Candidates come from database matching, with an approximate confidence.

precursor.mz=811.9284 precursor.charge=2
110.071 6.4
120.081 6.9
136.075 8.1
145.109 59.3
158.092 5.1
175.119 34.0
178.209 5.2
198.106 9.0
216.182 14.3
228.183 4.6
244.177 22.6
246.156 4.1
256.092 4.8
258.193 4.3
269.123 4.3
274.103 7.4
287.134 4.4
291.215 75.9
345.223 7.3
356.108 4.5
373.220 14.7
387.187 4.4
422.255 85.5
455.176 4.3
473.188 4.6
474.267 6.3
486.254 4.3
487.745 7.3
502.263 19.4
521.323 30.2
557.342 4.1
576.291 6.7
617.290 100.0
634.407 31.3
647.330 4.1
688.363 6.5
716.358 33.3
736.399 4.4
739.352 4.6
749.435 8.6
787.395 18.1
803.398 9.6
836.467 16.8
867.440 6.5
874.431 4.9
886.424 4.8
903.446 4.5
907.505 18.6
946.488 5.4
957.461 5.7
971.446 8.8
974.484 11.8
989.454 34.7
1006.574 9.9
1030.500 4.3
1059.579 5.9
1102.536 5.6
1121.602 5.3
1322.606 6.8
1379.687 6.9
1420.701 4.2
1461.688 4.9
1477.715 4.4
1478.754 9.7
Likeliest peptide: [iTRAQ4plex]-VEEDVASDLVMK[iTRAQ4plex]
ID confidence: almost certain
Mods: an iTRAQ 4-plex tag on the N-terminus and an iTRAQ 4-plex tag on K12
Molecular formula: C64[13C]6H119N15[15N]2O24S
Calculated monoisotopic mass: 1621.8477 Da
Precursor mass error: -3.3 ppm
Explained intensity: 74%
Backbone bonds with an ion: 11 of 11
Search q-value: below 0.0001
Source protein: UDP-glucose:glycoprotein glucosyltransferase 1 (Uggt1, Q6P5E4)
Position in protein: 938-949
Taxon: Mus musculus
Stretches of unproven order: none
Marked peaks: 617.290: b4, 422.255: y2, 291.215: y1, 145.109: intact tag, 989.454: b8, 716.358: b5, 634.407: y4, 521.323: y3, 244.177: b1, 502.263: b3, 907.505: y7, 787.395: b6, 836.467: y6, 373.220: b2, 216.182: a1, 1006.574: y8, 971.446: b8-H2O, 749.435: y5, 274.103: internal ASD, 345.223: a2, 1379.687: y11, 688.363: a5, 474.267: a3, 1102.536: b9, 1121.602: y9, 874.431: b7, 256.092: internal ASD-H2O, 473.188: internal EEDV, 387.187: internal ASDL

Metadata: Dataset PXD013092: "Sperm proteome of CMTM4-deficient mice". The analysed material came from Mus musculus. Recorded for this sample: material: sperm; itraq mix: Cmtm4 knockout and wild type. Enzymatic digestion was performed using trypsin. Data were collected on Q Exactive.